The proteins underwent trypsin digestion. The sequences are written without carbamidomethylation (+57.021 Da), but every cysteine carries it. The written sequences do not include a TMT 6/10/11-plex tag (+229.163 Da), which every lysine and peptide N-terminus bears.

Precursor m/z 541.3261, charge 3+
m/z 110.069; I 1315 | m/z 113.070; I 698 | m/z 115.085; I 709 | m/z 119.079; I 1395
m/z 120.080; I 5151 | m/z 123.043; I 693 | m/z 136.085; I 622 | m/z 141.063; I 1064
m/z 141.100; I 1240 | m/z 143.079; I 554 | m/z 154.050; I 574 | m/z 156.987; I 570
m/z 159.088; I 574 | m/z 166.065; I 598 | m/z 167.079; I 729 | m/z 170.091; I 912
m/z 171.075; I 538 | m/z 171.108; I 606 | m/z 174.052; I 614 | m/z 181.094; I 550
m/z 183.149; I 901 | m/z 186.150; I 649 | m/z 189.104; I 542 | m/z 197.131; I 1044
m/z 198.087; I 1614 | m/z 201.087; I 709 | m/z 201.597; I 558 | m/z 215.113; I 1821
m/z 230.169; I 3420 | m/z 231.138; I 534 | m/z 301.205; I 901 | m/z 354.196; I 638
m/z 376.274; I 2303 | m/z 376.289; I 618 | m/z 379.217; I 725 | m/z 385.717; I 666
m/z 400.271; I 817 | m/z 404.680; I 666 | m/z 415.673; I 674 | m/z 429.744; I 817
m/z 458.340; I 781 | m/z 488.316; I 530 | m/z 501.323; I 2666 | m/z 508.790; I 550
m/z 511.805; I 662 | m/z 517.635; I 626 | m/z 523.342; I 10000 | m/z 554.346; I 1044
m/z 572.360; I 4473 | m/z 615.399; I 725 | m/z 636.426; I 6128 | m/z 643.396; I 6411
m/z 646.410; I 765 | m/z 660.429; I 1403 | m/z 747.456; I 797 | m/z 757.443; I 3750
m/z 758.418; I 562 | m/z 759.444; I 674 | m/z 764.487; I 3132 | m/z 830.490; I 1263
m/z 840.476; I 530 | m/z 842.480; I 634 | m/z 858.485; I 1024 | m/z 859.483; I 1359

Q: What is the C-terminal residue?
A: K = lysine.

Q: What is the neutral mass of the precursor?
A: Neutral mass = 3 × (m/z − 1.00728) = 1620.956 Da.

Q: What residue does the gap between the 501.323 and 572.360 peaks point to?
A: Gap 71.037: alanine (A), residue mass 71.037.

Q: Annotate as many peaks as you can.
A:
ion	m/z
imm F	120.080
tag ion	230.169
b1	301.205
y1	376.274
b2	400.271
b3	501.323
y2	523.342
b4-H2O	554.346
b4	572.360
a5	615.399
y3	636.426
b5	643.396
y4-NH3	747.456
b6	757.443
y4	764.487
a7	830.490
b7-H2O	840.476
b7	858.485

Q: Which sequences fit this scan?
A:
1. AVTAANTQIFK (firm, 99%)